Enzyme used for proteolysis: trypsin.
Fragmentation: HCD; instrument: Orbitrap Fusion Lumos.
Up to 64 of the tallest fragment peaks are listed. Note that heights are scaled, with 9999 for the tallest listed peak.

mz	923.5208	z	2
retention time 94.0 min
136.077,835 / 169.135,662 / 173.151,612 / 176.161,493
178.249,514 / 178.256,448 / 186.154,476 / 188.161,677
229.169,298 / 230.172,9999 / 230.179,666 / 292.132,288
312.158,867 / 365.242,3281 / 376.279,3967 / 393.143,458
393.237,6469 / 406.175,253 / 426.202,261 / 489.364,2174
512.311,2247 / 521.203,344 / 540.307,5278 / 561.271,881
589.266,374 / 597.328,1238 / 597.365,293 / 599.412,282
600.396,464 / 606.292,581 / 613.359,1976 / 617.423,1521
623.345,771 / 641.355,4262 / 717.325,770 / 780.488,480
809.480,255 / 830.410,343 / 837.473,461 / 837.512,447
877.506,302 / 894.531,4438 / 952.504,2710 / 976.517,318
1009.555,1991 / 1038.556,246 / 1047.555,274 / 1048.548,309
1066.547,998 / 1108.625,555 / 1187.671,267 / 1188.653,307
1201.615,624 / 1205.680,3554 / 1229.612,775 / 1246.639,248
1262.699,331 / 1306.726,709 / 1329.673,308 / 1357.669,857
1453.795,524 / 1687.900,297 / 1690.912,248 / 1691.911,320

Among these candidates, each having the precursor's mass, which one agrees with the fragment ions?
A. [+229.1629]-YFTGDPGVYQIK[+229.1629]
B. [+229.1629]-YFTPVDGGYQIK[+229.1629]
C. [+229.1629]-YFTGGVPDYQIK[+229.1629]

Chosen: B ([+229.1629]-YFTPVDGGYQIK[+229.1629]). Tally of matched b and y ions: 13 for A, 19 for B and 13 for C.

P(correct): 0.99
Annotated peaks:
m/z 136.08: imm Y
m/z 230.17: whole tag
m/z 292.13: internal-YQ
m/z 312.16: internal-PVD
m/z 365.24: a1
m/z 376.28: y1
m/z 393.14: internal-DGGY
m/z 393.24: b1
m/z 406.18: internal-GGYQ
m/z 426.20: internal-PVDGG
m/z 489.36: y2
m/z 512.31: a2
m/z 540.31: b2
m/z 589.27: internal-PVDGGY
m/z 599.41: y3-H2O
m/z 600.40: y3-NH3
m/z 613.36: a3
m/z 617.42: y3
m/z 623.35: b3-H2O
m/z 641.36: b3
m/z 780.49: y4
m/z 809.48: a5
m/z 837.47: b5
m/z 837.51: y5
m/z 877.51: y6-NH3
m/z 894.53: y6
m/z 952.50: b6
m/z 1009.56: y7
m/z 1038.56: a8
m/z 1048.55: b8-H2O
m/z 1066.55: b8
m/z 1108.63: y8
m/z 1187.67: y9-H2O
m/z 1188.65: y9-NH3
m/z 1201.62: a9
m/z 1205.68: y9
m/z 1229.61: b9
m/z 1306.73: y10
m/z 1329.67: a10
m/z 1357.67: b10
m/z 1453.80: y11